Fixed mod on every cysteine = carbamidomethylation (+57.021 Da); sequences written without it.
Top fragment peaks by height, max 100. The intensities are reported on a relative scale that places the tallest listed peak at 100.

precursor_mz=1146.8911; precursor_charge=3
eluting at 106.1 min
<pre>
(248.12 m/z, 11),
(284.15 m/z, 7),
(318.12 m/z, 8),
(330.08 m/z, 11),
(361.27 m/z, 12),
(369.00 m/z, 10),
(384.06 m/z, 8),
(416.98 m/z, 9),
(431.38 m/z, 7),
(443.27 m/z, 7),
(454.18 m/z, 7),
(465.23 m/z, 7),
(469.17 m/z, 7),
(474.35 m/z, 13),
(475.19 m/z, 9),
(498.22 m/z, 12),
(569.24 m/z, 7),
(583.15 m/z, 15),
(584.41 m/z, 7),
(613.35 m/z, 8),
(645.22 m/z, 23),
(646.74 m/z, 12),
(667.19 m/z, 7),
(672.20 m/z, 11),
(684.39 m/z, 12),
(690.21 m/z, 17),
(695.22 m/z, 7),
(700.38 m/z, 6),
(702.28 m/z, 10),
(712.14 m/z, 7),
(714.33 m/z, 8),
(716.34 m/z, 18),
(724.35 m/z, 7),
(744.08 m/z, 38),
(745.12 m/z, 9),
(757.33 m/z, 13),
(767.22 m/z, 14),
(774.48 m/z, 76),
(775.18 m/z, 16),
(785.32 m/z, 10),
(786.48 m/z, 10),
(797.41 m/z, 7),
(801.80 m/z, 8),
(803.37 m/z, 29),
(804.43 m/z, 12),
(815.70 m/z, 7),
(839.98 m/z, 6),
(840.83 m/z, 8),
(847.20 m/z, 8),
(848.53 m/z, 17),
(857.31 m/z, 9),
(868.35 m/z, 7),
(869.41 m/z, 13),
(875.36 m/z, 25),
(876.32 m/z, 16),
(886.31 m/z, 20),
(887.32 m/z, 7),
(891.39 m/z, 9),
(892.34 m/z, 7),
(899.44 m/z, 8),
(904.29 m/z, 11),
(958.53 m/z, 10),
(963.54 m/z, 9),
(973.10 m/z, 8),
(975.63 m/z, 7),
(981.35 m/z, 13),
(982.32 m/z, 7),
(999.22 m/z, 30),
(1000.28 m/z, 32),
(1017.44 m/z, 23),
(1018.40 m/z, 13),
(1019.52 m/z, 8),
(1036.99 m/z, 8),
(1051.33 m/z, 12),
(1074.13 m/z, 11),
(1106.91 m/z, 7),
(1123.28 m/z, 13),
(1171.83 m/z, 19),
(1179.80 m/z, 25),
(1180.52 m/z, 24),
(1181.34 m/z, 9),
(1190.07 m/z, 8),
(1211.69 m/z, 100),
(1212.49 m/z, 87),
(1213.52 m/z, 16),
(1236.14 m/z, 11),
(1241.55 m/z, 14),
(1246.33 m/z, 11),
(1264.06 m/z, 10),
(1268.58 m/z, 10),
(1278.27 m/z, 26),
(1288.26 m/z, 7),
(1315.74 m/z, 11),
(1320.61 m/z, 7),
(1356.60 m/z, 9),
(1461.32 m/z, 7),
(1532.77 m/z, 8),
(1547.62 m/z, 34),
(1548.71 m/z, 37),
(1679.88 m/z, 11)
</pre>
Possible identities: {"TTDVTGDITLPDGVEM[+15.9949]VMPGDNITM[+15.9949]TVELITK": "medium", "TTDVTGDITLPDGVEMVM[+15.9949]PGDNITM[+15.9949]TVELITK": "very low"}
Source protein: Elongation factor Tu (tuf, E8RK92)
Location: 338-369
Taxon: Filifactor alocis
Matched peaks (top candidate): {"248.12": "y2", "361.27": "y3", "474.35": "y4", "702.28": "y6", "1051.33": "y9", "1547.62": "y14", "774.48": "y14++", "839.98": "y15++", "1211.69": "y22++", "1461.32": "y27++", "318.12": "b3", "416.98": "b4", "690.21": "b7", "904.29": "b9", "1017.44": "b10", "684.39": "y6-H2O", "672.20": "b7-H2O", "886.31": "b9-H2O", "1236.14": "b24-H2O++", "785.32": "b8-H2O or y7-H2O", "803.37": "y7 or b8", "1268.58": "b13-H2O or y23++", "887.32": "b9-H2O isotope", "1018.40": "b10 isotope", "1548.71": "y14 isotope"}

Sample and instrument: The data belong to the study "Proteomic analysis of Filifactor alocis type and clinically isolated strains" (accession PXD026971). Species sampled: Filifactor alocis. Protein cleavage by trypsin. The spectra come from Orbitrap Fusion, and fragmentation was by HCD. Low-resolution MS/MS; allow 0.5 m/z on fragment masses.